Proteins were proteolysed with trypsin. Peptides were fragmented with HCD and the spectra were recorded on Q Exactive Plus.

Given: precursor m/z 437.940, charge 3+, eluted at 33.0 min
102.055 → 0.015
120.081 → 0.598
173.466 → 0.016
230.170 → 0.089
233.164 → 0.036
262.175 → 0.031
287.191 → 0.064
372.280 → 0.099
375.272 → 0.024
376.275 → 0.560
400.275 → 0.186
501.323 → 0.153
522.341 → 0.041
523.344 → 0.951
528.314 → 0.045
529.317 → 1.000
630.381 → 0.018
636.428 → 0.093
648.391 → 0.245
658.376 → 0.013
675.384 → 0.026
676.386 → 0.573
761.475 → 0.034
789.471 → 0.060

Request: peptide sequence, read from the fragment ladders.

From precursor m/z 437.940 and charge 3+, the neutral mass comes to 1310.798 Da.

y ladder from the C-terminus, baseline water + proton = 19.018:
y1 376.275: +357.257 = K(+229.16)
y2 523.344: +147.069 = F
y3 636.428: +113.084 = L/I
MH+ - last y ion: 675.38 = a gap of unknown composition

b ions in order from the N-terminus, measured from a proton (1.007):
b1 287.191: +286.184 = G with the terminal +229.16
b2 400.275: +113.084 = L/I
b3 529.317: +129.042 = E
b4 676.386: +147.069 = F
b5 789.471: +113.085 = L/I
Remaining mass between the last b ion and MH+ - H2O: 504.32 = a gap consistent with F + K(+229.16)

The peptide matched here is [TMT6plex]-GIEFLFK[TMT6plex]; its mass is calculated as 1310.800 Da. The ladders do not distinguish L from I.

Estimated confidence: 0.99
Assignments:
ion	m/z
immonium E	102.055
immonium F	120.081
whole tag	230.170
y2(2+)	262.175
b1	287.191
a2	372.280
y1	376.275
b2	400.275
a3	501.323
y2	523.344
b3	529.317
y3	636.428
a4	648.391
b4-18	658.376
b4	676.386
a5	761.475
b5	789.471